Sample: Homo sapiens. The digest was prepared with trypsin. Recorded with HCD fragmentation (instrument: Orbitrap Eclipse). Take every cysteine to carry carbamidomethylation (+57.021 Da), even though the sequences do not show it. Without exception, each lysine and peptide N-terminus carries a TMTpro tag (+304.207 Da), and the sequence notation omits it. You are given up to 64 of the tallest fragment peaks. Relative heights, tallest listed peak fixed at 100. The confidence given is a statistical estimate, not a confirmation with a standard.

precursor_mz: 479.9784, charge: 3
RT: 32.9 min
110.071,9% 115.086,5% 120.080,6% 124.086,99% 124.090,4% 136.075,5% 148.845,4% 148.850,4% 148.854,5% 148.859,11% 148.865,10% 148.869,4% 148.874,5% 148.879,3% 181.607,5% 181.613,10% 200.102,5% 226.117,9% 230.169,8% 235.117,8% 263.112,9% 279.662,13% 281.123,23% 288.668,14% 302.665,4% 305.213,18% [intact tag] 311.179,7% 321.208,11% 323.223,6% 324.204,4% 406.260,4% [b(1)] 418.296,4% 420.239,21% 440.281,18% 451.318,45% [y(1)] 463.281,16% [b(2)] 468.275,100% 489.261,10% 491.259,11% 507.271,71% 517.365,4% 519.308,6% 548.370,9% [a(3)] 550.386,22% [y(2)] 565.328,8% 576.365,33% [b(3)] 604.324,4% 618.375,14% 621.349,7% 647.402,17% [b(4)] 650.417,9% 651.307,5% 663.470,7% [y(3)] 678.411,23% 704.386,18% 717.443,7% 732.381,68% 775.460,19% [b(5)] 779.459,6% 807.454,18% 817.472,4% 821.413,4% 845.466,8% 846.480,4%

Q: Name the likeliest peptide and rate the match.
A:
* TGIAQLVK	99%

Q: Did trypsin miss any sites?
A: None were missed.

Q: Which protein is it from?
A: eIF-2-alpha kinase GCN2 (EIF2AK4, Q9P2K8), residues 1282 to 1289.